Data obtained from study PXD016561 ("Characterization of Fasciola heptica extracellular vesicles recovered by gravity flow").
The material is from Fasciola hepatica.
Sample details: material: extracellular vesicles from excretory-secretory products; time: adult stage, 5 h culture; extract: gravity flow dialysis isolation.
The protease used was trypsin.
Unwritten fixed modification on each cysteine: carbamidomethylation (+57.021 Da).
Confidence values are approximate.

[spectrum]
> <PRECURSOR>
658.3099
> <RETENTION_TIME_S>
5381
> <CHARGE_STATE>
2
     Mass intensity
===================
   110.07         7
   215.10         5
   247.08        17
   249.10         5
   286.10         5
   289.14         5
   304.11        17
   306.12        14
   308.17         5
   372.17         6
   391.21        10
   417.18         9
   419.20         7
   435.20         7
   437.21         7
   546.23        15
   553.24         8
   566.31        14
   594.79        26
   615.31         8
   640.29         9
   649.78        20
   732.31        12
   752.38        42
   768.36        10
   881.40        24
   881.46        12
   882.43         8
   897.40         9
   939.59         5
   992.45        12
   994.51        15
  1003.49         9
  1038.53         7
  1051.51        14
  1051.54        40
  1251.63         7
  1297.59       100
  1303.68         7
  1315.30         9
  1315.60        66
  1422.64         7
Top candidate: (-17.03)-QH(+15.99)GIEGEFLMR - 0.95
Modified residues: cyclisation to pyroglutamate on the N-terminus and oxidation on H2
Formula: C57H86N16O18S
Theoretical neutral mass: 1314.6027 Da
Precursor mass error: +2.0 ppm
From protein: Universal stress protein (D915_004563, A0A4E0RE35)
Measured neutral mass: 1314.605 Da
Order taken from the database: Q1-H2, I4-E5, G6-R11
Peak assignments:
752.38 → y6
1051.54 → y9
304.11 → b3-H2O
994.51 → y8
546.23 → b5-H2O
732.31 → b7-H2O
992.45 → b9-H2O
110.07 → imm. H
289.14 → y2-NH3